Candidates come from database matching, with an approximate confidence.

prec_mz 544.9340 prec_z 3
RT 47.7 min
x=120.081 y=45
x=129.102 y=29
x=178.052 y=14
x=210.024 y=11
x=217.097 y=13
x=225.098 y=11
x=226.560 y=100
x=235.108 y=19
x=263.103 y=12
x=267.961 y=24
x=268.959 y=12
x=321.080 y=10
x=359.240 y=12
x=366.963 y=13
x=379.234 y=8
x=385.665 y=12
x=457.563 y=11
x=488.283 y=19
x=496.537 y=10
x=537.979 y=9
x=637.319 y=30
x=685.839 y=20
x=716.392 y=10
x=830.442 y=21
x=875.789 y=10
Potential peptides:
1. FDPGEEKNDLELAR (prob. 90%)
Modified residues: none
Chemical formula: C70H109N19O26
Cleavages seen: 6 of 13
Protein match: Phosphoglycerate kinase (pgk, A0ABX5QUW8)
Protein positions: 119-132
Taxon: Fervidobacterium changbaicum
Residues whose order the peaks leave open: F1-D2, G4-K7, D9-L10, L12-R14
Peak annotations:
x=120.081 y=45 Imm-F
x=129.102 y=29 ?
x=178.052 y=14 ?
x=210.024 y=11 ?
x=217.097 y=13 ?
x=225.098 y=11 ?
x=226.560 y=100 ?
x=235.108 y=19 a2
x=263.103 y=12 b2
x=267.961 y=24 ?
x=268.959 y=12 ?
x=321.080 y=10 ?
x=359.240 y=12 y3
x=366.963 y=13 ?
x=379.234 y=8 ?
x=385.665 y=12 ?
x=457.563 y=11 ?
x=488.283 y=19 y4
x=496.537 y=10 ?
x=537.979 y=9 ?
x=637.319 y=30 y11²⁺
x=685.839 y=20 y12²⁺
x=716.392 y=10 y6
x=830.442 y=21 y7
x=875.789 y=10 ?

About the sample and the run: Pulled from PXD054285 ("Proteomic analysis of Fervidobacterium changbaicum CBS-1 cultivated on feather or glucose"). The sample was obtained from Fervidobacterium changbaicum. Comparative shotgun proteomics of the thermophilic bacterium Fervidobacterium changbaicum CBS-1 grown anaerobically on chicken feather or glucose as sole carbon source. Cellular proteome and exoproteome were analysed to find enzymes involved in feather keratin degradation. Sample conditions: strain: CBS-1; genome: CP026721. The protease used was trypsin. The peptides were measured on Orbitrap Exploris 480.